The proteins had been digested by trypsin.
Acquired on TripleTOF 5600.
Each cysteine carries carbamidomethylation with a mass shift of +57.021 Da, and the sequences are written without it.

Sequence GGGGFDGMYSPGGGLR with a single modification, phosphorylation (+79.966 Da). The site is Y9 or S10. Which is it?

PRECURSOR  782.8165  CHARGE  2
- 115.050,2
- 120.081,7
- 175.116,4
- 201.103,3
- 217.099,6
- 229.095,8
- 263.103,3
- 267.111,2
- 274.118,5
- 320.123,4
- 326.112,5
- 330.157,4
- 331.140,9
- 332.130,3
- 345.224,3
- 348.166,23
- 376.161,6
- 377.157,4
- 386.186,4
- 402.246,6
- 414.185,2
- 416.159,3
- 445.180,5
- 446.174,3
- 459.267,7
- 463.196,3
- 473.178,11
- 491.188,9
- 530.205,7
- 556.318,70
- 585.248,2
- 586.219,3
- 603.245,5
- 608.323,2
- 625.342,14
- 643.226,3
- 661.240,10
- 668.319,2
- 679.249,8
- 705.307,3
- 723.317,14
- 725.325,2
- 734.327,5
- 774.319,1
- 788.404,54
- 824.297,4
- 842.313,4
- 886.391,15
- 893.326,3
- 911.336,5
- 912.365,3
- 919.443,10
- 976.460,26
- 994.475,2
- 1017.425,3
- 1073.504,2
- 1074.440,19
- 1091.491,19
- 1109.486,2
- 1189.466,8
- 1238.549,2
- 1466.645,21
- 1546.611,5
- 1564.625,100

Take y7 at 723.317 and b9 at 842.313: this evidence fits S10 and not Y9. GGGGFDGMYS[+79.9663]PGGGLR, modified at S10.

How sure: 99%
Matched peaks:
y1	175.116
y3	345.224
y4	402.246
y5	459.267
y6	556.318
y7	723.317
y8	886.391
y9	1017.425
y10	1074.440
y11	1189.466
b2	115.050
b4	229.095
b5	376.161
b6	491.188
b8	679.249
b9	842.313
y7-H3PO4	625.342
y7-H2O	705.307
y8-H3PO4	788.404
y9-H3PO4	919.443
y10-H3PO4	976.460
y11-H3PO4	1091.491
y12-H3PO4	1238.549
b6-H2O	473.178
b7-H2O	530.205
b8-H2O	661.240
b9-H2O	824.297
b10-H3PO4	911.336
a5	348.166
a6	463.196
parent	1564.625
internal FD	263.103
internal GFD	320.123
F immonium	120.081